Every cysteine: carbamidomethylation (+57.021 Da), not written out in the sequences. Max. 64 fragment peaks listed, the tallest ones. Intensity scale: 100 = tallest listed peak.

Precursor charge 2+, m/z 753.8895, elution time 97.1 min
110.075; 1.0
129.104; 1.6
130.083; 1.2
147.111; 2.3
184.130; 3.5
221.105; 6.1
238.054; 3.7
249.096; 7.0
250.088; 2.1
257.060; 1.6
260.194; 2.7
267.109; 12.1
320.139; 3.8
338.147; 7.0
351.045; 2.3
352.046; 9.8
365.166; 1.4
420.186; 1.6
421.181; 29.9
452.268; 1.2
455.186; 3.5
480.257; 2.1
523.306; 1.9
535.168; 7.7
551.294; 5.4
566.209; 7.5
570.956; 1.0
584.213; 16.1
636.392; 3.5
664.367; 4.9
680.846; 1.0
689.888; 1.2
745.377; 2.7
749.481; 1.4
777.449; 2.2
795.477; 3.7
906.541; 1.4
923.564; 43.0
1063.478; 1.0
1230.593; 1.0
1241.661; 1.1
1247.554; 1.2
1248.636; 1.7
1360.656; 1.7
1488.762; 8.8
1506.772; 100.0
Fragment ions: {"y(1) +K": 147.111, "y(2) +I": 260.194, "y(8)": 923.564, "b(2) +EH": 267.109, "b(3) +A": 338.147, "b(5) +MD": 584.213, "b(9)": 1063.478, "b(12) +AII": 1360.656, "b(12)++": 680.846, "y(1)-H2O": 129.104, "y(8)-NH3": 906.541, "b(2)-H2O": 249.096, "b(3)-H2O": 320.139, "b(5)-H2O": 566.209, "parent-NH3++": 745.377, "parent": 1506.772, "int PRPE": 480.257, "int PRPEA": 551.294}
Top candidate: EHAMDPRPEAIIK (confidence 99%)
PTMs: none
Monoisotopic mass: 1505.7660 Da
Matched intensity: 66%
Bonds covered: 6 of 12
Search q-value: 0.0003
Observed mass: 1505.764 Da
Residues the ladder does not order: E1-H2, M4-D5, P6-E9, A10-I11

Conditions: The study asks how abscisic acid signalling through protein phosphorylation changes during after-ripening, when barley seed dormancy is lost. Phosphoproteomes of embryos from barley grains were compared. The proteins were cleaved with trypsin. Spectrometer: TripleTOF 5600.